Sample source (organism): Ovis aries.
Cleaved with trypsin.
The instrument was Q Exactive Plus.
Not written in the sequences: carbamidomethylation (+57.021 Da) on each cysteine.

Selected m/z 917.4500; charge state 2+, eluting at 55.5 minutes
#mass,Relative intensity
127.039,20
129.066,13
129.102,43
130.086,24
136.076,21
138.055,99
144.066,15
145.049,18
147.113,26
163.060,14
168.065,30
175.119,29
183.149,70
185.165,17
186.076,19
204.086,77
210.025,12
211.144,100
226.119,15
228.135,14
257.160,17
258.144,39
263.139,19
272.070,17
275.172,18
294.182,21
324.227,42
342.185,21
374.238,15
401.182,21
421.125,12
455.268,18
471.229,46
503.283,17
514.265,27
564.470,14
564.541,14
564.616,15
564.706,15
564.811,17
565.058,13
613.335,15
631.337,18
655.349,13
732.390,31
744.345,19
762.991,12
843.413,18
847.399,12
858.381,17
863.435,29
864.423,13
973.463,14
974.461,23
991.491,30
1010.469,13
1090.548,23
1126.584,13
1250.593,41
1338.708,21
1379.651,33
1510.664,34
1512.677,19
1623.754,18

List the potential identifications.
LPLMECVQMTQEVQK
Confidence: 99%

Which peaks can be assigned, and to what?
y1 +K 147.113
y2 +Q 275.172
y3 +V 374.238
y4 +E 503.283
y5 +Q 631.337
y6 +T 732.390
y7 +M 863.435
y8 +Q 991.491
y9 +V 1090.548
y10 +C 1250.593
y11 +E 1379.651
y12 +M 1510.664
y13 +L 1623.754
b2 +LP 211.144
b3 +L 324.227
b4 +M 455.268
b6 +EC 744.345
b7 +V 843.413
y1-H2O 129.102
y1-NH3 130.086
y2-H2O 257.160
y2-NH3 258.144
y5-H2O 613.335
y8-H2O 973.463
y8-NH3 974.461
a2 183.149
internal-VQ 228.135
internal-PLM 342.185
internal-PLME 471.229

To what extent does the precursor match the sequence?
The calculated m/z equals 917.4490; accordingly, the error equals +1.1 ppm.

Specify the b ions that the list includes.
b2, b3, b4, b6 and b7.